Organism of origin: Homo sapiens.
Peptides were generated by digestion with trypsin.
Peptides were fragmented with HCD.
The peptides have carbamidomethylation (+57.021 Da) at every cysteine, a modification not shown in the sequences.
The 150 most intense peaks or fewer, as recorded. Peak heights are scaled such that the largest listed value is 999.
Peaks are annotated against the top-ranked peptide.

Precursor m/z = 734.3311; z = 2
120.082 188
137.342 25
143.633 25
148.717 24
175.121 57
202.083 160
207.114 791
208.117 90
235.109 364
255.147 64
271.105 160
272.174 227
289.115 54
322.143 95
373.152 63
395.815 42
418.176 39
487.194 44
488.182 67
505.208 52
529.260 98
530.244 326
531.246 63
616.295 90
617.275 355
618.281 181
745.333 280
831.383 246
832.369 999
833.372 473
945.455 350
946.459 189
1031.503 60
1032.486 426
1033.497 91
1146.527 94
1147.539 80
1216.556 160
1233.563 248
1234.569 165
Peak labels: 175.121 = y(1), 272.174 = y(2), 529.260 = y(4), 616.295 = y(5), 745.333 = y(6), 832.369 = y(7), 945.455 = y(8), 1032.486 = y(9), 1146.527 = y(10), 1233.563 = y(11), 235.109 = b(2), 322.143 = b(3), 255.147 = y(2)-NH3, 418.176 = b(4)-H2O, 505.208 = b(5)-H2O, 207.114 = a(2), 202.083 = SN internal, 271.105 = SNS-H2O internal, 289.115 = SNS internal, 120.082 = immonium F, 208.117 = a(2) isotope, 833.372 = y(7) isotope, 946.459 = y(8) isotope, 1033.497 = y(9) isotope, 1147.539 = y(10) isotope, 1234.569 = y(11) isotope
ID: SFSNSLSQ[Deamidated]SPCPR (0.99)
Mods: deamidation on Q8
Monoisotopic mass: 1466.6460 Da
Precursor error: +1.1 ppm
Matched intensity: 78%
Source protein: Interleukin-4 receptor subunit alpha (IL4R, P24394)
Organism: Homo sapiens
Neutral mass: 1466.648 Da
Residues the ladder does not order: S1-F2, P10-C11